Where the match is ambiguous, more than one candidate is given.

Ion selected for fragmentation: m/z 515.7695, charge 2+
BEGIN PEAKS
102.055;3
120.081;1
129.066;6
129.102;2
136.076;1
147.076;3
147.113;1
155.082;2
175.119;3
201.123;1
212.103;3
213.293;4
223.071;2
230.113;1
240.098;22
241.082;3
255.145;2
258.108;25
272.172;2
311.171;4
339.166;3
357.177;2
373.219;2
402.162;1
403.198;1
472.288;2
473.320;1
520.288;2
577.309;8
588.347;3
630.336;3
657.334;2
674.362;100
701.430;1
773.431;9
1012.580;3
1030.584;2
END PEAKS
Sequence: EQVPGFTPR
ID confidence: 0.99
Modifications: none; Formula: C46H71N13O14; Precursor mass error: +0.1 ppm; Bond coverage: 7 of 8; Source protein: C-1-tetrahydrofolate synthase, cytoplasmic (MTHFD1, P11586); Organism: Homo sapiens; Observed mass: 1029.524 Da
Explained peaks: 175.12 y1 | 272.17 y2 | 373.22 y3 | 520.29 y4 | 577.31 y5 | 674.36 y6 | 773.43 y7 | 258.11 b2 | 357.18 b3 | 255.15 y2-NH3 | 657.33 y6-NH3 | 240.10 b2-H2O | 241.08 b2-NH3 | 339.17 b3-H2O | 102.06 a1 | 230.11 a2 | 155.08 int(PG) | 403.20 int(PGFT) | 120.08 F immonium

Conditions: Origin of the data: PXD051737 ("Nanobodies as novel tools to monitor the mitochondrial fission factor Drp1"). Derived from Homo sapiens. Sample details: strain: HEK293; material: cell lysate pull-down (bound fraction); extract: nanotrap immunoprecipitation. Proteolysis: trypsin. The mass spectrometer was Q Exactive HF. Fragments with a clear isotope pattern were recalculated as singly charged ions.